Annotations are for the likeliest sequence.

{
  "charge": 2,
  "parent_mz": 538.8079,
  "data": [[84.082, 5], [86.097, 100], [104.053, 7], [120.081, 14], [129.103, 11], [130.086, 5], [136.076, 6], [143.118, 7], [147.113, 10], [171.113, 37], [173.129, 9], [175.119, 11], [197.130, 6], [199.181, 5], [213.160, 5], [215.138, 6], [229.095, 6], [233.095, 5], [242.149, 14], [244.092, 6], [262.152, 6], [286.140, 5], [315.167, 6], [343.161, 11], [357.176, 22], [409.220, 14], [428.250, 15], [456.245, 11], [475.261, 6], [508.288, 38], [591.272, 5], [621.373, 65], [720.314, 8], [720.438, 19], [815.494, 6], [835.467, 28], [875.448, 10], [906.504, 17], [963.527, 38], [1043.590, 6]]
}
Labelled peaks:
m/z 175.119: y1 +R
m/z 262.152: y2 +S
m/z 409.220: y3 +F
m/z 508.288: y4 +V
m/z 621.373: y5 +I
m/z 720.438: y6 +V
m/z 835.467: y7 +D
m/z 906.504: y8 +A
m/z 963.527: y9 +G
m/z 171.113: b2 +LG
m/z 242.149: b3 +A
m/z 357.176: b4 +D
m/z 456.245: b5 +V
m/z 143.118: a2
m/z 428.250: a5
m/z 213.160: int(VI)
m/z 244.092: int(GAD)
m/z 286.140: int(ADV)
m/z 343.161: int(GADV)
m/z 86.097: imm. L/I
m/z 120.081: imm. F
Plausible peptides: {"LGADVIVFSR": 0.99}
Calculated monoisotopic mass: 1075.6026 Da | Explained intensity: 79% | Bond coverage: 9 of 9 | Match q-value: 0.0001

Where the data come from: The material is from Arabidopsis thaliana. The protease here was trypsin. Spectra from Q Exactive HF. Processing: isotope clusters collapsed and converted to charge 1; other peaks left as measured.